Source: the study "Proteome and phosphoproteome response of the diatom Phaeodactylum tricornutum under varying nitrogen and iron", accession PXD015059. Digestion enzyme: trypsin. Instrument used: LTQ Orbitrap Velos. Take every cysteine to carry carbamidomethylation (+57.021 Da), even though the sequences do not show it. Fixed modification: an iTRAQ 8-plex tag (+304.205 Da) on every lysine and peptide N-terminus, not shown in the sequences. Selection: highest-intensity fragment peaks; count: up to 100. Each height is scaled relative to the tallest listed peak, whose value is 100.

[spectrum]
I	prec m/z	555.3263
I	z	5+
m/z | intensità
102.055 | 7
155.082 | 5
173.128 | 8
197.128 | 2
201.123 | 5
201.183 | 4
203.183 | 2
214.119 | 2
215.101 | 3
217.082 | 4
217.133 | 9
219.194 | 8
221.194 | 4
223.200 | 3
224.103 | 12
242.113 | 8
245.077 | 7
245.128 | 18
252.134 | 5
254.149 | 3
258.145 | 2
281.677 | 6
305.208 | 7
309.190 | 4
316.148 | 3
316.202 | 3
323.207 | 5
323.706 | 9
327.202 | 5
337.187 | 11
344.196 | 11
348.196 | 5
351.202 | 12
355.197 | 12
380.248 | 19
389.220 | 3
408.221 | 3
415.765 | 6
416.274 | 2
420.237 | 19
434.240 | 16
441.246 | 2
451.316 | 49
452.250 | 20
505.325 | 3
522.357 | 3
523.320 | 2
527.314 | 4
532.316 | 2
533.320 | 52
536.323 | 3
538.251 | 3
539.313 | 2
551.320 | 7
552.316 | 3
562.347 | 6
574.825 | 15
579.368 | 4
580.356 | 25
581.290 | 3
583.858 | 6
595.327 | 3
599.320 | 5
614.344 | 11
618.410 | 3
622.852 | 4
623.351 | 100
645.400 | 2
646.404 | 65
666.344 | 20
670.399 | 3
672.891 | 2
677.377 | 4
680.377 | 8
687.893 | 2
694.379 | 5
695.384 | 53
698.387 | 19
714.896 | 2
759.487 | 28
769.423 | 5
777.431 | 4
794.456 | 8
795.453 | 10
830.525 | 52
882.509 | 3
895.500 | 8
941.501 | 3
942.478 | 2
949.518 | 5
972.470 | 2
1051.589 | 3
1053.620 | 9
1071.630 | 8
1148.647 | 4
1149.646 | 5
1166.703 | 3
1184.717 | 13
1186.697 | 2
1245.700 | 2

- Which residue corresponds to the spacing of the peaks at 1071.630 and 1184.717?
  The residue mass of leucine or isoleucine (L/I) is 113.084, which matches the gap of 113.087.

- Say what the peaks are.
  451.316 y(1) | 580.356 y(2) | 695.384 y(3) | 348.196 y(3)^2 | 794.456 y(4) | 895.500 y(5) | 1051.589 y(7) | 1148.647 y(8) | 574.825 y(8)^2 | 1245.700 y(9) | 623.351 y(9)^2 | 672.891 y(10)^2 | 420.237 b(1) | 533.320 b(2) | 646.404 b(3) | 759.487 b(4) | 830.525 b(5) | 1071.630 b(8) | 1184.717 b(9) | 562.347 y(2)-H2O | 281.677 y(2)-H2O^2 | 677.377 y(3)-H2O | 777.431 y(4)-NH3 | 389.220 y(4)-NH3^2 | 614.344 y(9)-H2O^2 | 1053.620 b(8)-H2O | 1166.703 b(9)-H2O | 505.325 a(2) | 618.410 a(3) | 155.082 int(PG) | 173.128 int(SI-CO) | 197.128 int(VP) | 201.123 int(SI) | 215.101 int(VD) | 217.082 int(DE-CO) | 217.133 int(PF-CO) | 224.103 int(PGS-H2O) | 242.113 int(PGS) | 245.077 int(DE) | 245.128 int(PF) | 252.134 int(PPG) | 254.149 int(PGV) | 258.145 int(GSI) | 316.148 int(TVD) | 344.196 int(PFV) | 351.202 int(VPPG) | 355.197 int(PGSI) | 441.246 int(PFVP) | 452.250 int(PGSIP) | 551.320 int(PPGVTV) | 599.320 int(PGSIPF) | 102.055 Imm-E | 1149.646 y(8) iso1

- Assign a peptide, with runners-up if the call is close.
  DIILAPGSIPFVPPGVTVDEK (high, 99%)

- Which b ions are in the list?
  b1, b2, b3, b4, b5, b8 and b9.

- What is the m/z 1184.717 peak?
  m/z: 1184.717 | Ion: b(9) | Description: the first 9 residues (DIILAPGSI), charge 1+

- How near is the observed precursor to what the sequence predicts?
  Against the calculated m/z of 555.3260, the error is +0.6 ppm.